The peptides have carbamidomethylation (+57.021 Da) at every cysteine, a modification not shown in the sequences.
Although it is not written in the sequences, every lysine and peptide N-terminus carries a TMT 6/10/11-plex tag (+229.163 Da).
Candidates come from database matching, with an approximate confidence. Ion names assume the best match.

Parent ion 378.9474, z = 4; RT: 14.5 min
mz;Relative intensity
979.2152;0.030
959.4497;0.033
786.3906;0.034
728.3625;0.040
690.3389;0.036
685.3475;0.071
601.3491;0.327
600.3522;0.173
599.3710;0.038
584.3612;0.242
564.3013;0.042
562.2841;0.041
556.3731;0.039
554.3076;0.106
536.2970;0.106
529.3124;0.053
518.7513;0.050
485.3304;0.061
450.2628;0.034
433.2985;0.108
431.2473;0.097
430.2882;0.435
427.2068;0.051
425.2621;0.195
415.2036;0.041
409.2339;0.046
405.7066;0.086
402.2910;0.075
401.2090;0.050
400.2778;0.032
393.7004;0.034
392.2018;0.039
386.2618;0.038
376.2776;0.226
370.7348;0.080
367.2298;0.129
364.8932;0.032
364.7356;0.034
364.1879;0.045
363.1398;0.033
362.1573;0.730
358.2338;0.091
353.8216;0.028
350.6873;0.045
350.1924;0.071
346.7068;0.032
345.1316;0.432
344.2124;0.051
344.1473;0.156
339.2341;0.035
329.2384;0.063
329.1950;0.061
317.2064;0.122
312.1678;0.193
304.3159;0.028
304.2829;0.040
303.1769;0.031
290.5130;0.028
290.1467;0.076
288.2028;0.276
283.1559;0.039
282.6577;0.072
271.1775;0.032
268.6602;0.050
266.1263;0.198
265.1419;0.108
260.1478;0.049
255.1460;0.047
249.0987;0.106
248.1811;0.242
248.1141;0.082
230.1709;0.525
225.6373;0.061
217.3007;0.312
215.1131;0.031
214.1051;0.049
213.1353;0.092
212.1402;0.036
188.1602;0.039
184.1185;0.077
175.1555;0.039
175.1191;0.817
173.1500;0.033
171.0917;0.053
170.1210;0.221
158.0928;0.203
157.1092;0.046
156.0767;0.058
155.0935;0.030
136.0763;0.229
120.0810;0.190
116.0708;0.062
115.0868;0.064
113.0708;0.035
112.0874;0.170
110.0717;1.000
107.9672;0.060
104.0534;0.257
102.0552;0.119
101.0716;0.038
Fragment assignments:
- y1, 175.1191
- y2, 288.2028
- y3, 425.2621
- y3²⁺, 213.1353
- y4, 554.3076
- y5, 685.3475
- y6, 786.3906
- y6²⁺, 393.7004
- b1, 367.2298
- b1²⁺, 184.1185
- b2, 450.2628
- b2²⁺, 225.6373
- b3, 564.3013
- b3²⁺, 282.6577
- b4²⁺, 364.1879
- b6, 959.4497
- y1-H2O, 157.1092
- y1-NH3, 158.0928
- y2-NH3, 271.1775
- y4-H2O, 536.2970
- b5-H2O²⁺, 405.7066
- a1, 339.2341
- imm E, 102.0552
- imm M, 104.0534
- imm H, 110.0717
- imm R-NH3, 112.0874
- imm Y, 136.0763
- intact tag, 230.1709
Call: HT(-18.01)NYTMEHIR
Reliability: 0.45
Close rivals: HT(-18.01)NYTMEHLR, probability 0.45
Mass alone cannot separate the I and L versions.

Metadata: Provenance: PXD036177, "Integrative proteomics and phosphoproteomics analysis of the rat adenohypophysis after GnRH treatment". Organism of origin: Rattus norvegicus. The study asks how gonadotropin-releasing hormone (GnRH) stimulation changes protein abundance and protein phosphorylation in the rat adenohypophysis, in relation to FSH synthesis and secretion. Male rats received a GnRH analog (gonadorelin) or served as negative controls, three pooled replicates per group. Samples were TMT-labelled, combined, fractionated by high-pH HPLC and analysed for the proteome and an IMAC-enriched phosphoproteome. Conditions of this sample: material: adenohypophysis; multiplexed conditions: negative control and GnRH (gonadorelin) treated. Protein cleavage by trypsin. Data were collected with HCD fragmentation on Q Exactive HF.